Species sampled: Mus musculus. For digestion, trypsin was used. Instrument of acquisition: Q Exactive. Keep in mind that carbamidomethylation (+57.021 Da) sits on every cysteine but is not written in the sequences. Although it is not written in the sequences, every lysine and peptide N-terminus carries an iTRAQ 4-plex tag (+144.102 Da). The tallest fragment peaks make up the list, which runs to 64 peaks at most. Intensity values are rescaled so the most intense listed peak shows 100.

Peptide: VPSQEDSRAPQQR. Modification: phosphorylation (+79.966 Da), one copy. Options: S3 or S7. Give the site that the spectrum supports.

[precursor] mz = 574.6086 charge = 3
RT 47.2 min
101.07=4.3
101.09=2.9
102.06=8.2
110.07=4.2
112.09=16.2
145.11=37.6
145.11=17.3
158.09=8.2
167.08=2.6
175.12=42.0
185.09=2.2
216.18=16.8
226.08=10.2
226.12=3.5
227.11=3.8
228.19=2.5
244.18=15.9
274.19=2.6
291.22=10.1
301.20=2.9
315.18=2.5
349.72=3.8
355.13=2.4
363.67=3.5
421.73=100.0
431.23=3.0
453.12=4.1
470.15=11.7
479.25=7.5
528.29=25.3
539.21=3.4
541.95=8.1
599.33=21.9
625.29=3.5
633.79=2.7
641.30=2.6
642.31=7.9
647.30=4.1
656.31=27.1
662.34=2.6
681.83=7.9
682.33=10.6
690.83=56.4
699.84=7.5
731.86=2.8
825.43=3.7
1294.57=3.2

The site turns out to be S3: VPS(ph)QEDSRAPQQR. ion(s): y7²⁺ at 421.73 and y8²⁺ at 479.25 | fits: S3 | does not fit: S7.

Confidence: confident
Matched peaks:
| m/z | ion |
|---|---|
| 101.07 | imm(Q) |
| 102.06 | imm(E) |
| 112.09 | imm(R-NH3) |
| 145.11 | whole tag |
| 158.09 | y1-NH3 |
| 175.12 | y1 |
| 216.18 | a1 |
| 226.12 | int(PQ) |
| 244.18 | b1 |
| 315.18 | int(SRA) |
| 421.73 | y7²⁺ |
| 431.23 | y3 |
| 479.25 | y8²⁺ |
| 528.29 | y4 |
| 541.95 | precursor-H3PO4³⁺ |
| 599.33 | y5 |
| 642.31 | y11-H3PO4²⁺ |
| 690.83 | y12-H3PO4²⁺ |
| 825.43 | y7-NH3 |